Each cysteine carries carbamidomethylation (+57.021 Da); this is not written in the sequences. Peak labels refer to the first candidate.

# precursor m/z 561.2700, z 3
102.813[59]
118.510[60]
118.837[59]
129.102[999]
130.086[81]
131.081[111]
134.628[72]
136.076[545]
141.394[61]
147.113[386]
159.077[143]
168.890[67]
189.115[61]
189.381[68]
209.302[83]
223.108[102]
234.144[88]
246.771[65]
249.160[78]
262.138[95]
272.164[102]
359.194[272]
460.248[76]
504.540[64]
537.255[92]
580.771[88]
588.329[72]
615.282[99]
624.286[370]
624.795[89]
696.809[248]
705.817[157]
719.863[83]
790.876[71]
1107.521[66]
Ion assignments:
- y1-H2O, 129.102
- y1-NH3, 130.086
- a2, 131.081
- imm(Y), 136.076
- y1, 147.113
- b2, 159.077
- y2, 262.138
- b3, 272.164
- y3, 359.194
- y4, 460.248
- y9++, 537.255
- y10++, 580.771
- y5, 588.329
- y11-H2O++, 615.282
- y11++, 624.286
- y12-H2O++, 696.809
- y12++, 705.817
- y14++, 790.876
Interpretation: TGIYSSTSCHKTPDK - 0.90
Modified residues: only the fixed ones
Formula: C70H112N20O26S
Theoretical neutral mass: 1680.7777 Da
Precursor mass error: +6.2 ppm
Share of listed intensity explained: 77%
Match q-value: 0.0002
Measured neutral mass: 1680.788 Da
Stretches of unproven order: T7-H10

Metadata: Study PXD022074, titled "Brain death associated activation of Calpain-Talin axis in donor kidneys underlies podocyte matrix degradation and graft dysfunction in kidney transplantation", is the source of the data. organism=Homo sapiens. Recorded for this sample: run type: fraction series; material: kidney cortex biopsy, pooled; fraction: gel slice 19. Enzyme used for proteolysis: trypsin. Note that the instrument was Q Exactive HF.